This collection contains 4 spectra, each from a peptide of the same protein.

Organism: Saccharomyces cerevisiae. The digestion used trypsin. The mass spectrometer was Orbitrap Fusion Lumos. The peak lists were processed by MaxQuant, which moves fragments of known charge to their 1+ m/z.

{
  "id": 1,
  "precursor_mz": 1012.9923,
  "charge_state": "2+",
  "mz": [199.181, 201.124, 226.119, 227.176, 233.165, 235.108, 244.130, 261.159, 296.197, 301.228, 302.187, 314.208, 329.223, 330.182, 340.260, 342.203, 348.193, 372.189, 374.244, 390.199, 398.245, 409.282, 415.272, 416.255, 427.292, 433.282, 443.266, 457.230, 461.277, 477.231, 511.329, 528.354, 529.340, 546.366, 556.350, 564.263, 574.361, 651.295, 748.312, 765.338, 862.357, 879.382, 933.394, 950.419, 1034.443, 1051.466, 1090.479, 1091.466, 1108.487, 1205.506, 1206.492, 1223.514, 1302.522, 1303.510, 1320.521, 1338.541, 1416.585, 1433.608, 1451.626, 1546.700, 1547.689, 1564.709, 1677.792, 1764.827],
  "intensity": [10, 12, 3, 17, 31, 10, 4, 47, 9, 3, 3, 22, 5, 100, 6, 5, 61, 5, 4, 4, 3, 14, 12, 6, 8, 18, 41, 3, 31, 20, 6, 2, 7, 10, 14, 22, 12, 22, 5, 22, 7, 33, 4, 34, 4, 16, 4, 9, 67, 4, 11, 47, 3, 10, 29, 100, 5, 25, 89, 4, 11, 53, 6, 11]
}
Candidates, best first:
- IFSILLDDGTANNSSSENK: 0.99
Peak identities: 1338.541 y13; 330.182 b3-H2O; 1451.626 y14; 1108.487 y11; 348.193 b3; 1564.709 y15; 261.159 b2; 1223.514 y12; 443.266 b4-H2O; 950.419 y9; 879.382 y8; 233.165 a2; 461.277 b4; 1320.521 y13-H2O; 1433.608 y14-H2O; 651.295 y6; 765.338 y7; 314.208 internal SIL; 564.263 y5; 477.231 y4; 433.282 a4; 227.176 internal IL; 1051.466 y10; 556.350 b5-H2O; 574.361 b5; 201.124 internal SI; 1547.689 y15-NH3; 1764.827 b17; 1206.492 y12-NH3; 199.181 internal IL-CO; 235.108 internal FS; 546.366 a5; 296.197 internal SIL-H2O; 1091.466 y11-NH3; 427.292 internal SILL; 862.357 y8-NH3; 1677.792 y16; 340.260 internal ILL; 372.189 y3-H2O; 342.203 internal LLD; 748.312 y7-NH3; 1546.700 y15-H2O; 1205.506 y12-H2O; 1090.479 y11-H2O; 244.130 y2-NH3; 390.199 y3; 1034.443 y10-NH3; 933.394 y9-NH3; 457.230 internal LLDD

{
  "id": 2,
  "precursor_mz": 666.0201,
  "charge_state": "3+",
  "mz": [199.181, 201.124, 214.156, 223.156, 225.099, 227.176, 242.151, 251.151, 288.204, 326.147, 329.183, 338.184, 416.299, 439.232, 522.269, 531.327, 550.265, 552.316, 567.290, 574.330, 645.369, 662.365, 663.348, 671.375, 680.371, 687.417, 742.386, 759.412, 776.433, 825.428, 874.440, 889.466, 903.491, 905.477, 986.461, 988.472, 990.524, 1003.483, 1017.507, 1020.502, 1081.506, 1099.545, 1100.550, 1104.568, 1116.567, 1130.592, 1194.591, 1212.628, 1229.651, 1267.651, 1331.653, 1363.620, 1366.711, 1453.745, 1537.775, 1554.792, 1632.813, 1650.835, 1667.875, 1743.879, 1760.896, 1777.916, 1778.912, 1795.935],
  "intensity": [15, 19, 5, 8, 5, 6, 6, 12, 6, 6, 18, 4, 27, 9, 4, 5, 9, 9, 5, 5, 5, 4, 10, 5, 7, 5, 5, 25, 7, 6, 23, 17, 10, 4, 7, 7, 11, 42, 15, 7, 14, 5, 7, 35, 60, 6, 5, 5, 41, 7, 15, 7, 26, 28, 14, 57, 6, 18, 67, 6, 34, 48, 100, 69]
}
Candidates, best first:
- SIQLTSHLLEDNNDLRK: 0.99
Peak identities: 1778.912 y15-NH3; 1795.935 y15; 1667.875 y14; 1116.567 y9; 1554.792 y13; 1777.916 y15-H2O; 1003.483 y8; 1229.651 y10; 1453.745 y12; 416.299 y3; 1366.711 y11; 759.412 y6; 874.440 y7; 201.124 b2; 1650.835 y14-NH3; 329.183 b3; 889.466 y15-H2O^2; 199.181 internal LL-CO; 1537.775 y13-NH3; 251.151 internal HL; 439.232 internal LTSH; 223.156 internal HL-CO; 986.461 y8-NH3; 1100.550 y9-NH3+i; 227.176 internal LL; 242.151 internal IQ; 326.147 internal TSH; 1099.545 y9-NH3; 214.156 internal IQ-CO; 645.369 y5; 1212.628 y10-NH3; 225.099 internal SH; 531.327 y4; 742.386 y6-NH3; 338.184 internal SHL

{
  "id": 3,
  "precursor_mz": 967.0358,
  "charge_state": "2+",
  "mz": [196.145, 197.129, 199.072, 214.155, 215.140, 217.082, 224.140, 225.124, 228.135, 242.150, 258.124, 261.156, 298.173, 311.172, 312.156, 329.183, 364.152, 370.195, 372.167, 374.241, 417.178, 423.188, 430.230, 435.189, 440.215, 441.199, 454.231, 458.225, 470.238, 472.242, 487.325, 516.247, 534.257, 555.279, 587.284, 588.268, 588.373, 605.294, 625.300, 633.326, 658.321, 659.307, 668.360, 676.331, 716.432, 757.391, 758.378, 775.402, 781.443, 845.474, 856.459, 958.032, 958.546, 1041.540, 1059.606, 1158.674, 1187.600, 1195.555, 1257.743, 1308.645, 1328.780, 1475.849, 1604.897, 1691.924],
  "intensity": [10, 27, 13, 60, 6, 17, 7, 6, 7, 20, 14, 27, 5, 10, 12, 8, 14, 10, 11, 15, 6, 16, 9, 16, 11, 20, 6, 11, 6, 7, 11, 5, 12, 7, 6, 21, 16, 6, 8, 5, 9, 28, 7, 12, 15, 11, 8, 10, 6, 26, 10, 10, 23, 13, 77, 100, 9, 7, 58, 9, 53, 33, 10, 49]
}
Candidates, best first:
- QISEFAVVTLEQTLINK: 0.99
Peak identities: 1158.674 y10; 1059.606 y9; 214.155 a2; 1257.743 y11; 1328.780 y12; 1691.924 y15; 1475.849 y13; 659.307 b6-NH3; 197.129 internal TL-H2O; 261.156 y2; 845.474 y7; 588.268 b5-NH3; 441.199 b4-NH3; 242.150 b2; 217.082 internal SE; 435.189 internal SEFA; 588.373 y5; 716.432 y6; 374.241 y3; 364.152 internal SEF; 199.072 internal SE-H2O; 312.156 b3-NH3; 676.331 b6; 757.391 b7-H2O; 458.225 b4; 487.325 y4; 440.215 b4-H2O; 311.172 b3-H2O; 775.402 b7; 958.032 precursor-H2O^2; 1604.897 y14; 856.459 b8-H2O; 658.321 b6-H2O; 430.230 a4; 329.183 b3; 758.378 b7-NH3; 228.135 internal IN; 224.140 b2-H2O; 472.242 internal TLEQ; 587.284 b5-H2O; 215.140 internal TL; 225.124 b2-NH3; 605.294 b5

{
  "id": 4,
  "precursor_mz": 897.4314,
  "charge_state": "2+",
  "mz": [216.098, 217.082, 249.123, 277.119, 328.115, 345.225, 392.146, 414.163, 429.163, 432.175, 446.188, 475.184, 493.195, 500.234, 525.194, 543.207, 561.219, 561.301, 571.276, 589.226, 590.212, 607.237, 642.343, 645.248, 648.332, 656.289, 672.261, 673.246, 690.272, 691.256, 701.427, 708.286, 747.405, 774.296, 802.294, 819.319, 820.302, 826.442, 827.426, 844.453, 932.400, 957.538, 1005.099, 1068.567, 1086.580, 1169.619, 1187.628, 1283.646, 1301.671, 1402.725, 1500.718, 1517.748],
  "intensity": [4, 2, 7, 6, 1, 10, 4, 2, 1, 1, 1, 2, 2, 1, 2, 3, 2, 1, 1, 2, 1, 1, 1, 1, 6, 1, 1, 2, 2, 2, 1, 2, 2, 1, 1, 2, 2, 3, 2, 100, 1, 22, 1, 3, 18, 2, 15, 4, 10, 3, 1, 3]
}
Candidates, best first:
- FEDTNTEIPVSTDAVR: 0.99
Peak identities: 844.453 y8; 957.538 y9; 1086.580 y10; 1187.628 y11; 1301.671 y12; 345.225 y3; 249.123 a2; 648.332 y6; 277.119 b2; 392.146 b3; 216.098 internal TN; 1402.725 y13; 1517.748 y14; 1068.567 y10-H2O; 826.442 y8-H2O; 819.319 b7-H2O; 217.082 internal DT; 827.426 y8-NH3; 690.272 b6-H2O; 708.286 b6; 691.256 b6-NH3; 820.302 b7-NH3; 1169.619 y11-H2O; 493.195 b4; 589.226 b5-H2O; 475.184 b4-H2O; 747.405 y7; 571.276 internal PVSTDA; 1500.718 y14-NH3; 561.301 y5; 607.237 b5; 500.234 internal PVSTD; 446.188 internal TNTE; 432.175 internal DTNT; 932.400 b8-H2O; 590.212 b5-NH3

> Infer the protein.
ARF guanine-nucleotide exchange factor 2 (GEA2, P39993).

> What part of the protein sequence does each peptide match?
IFSILLDDGTANNSSSENK (434-452), FEDTNTEIPVSTDAVR (896-911), SIQLTSHLLEDNNDLRK (1268-1284), QISEFAVVTLEQTLINK (1304-1320).

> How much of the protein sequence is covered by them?
Covered residues: 69/1459 (5%).